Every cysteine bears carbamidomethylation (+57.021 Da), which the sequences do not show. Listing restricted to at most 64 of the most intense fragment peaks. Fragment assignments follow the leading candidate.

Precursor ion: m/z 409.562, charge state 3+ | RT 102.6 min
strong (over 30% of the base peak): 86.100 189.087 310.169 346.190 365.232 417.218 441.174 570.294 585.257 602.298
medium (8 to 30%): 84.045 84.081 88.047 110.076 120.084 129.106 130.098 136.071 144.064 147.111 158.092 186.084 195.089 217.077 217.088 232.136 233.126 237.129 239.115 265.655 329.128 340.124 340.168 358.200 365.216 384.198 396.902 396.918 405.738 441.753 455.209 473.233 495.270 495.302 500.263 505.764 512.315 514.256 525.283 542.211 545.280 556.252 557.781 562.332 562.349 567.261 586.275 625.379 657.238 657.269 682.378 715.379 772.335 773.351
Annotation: y(2) +GR 232.136 | y(3) +N 346.190 | y(4) +A 417.218 | y(5) +Q 545.280 | y(6) +G 602.298 | y(7) +L 715.379 | y(7)^2 358.200 | y(9)^2 +HF 500.263 | b(3) +KVH 365.232 | b(4) +F 512.315 | b(5) +L 625.379 | b(6) +G 682.378 | b(7)^2 +Q 405.738 | y(1)-17 158.092 | y(6)-17 585.257 | b(4)-17 495.270 | VHF internal 384.198 | Imm-Q-17 84.045 | Imm-K-17 84.081
Putative peptide: KVHFLGQANGR
Posterior probability: 0.99
Monoisotopic mass: 1225.6680 Da
Intensity explained: 40%
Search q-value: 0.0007
Precursor neutral mass: 1225.664 Da

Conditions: Experimental condition: organism: Helicobacter pylori. Digestion of the proteins employed trypsin.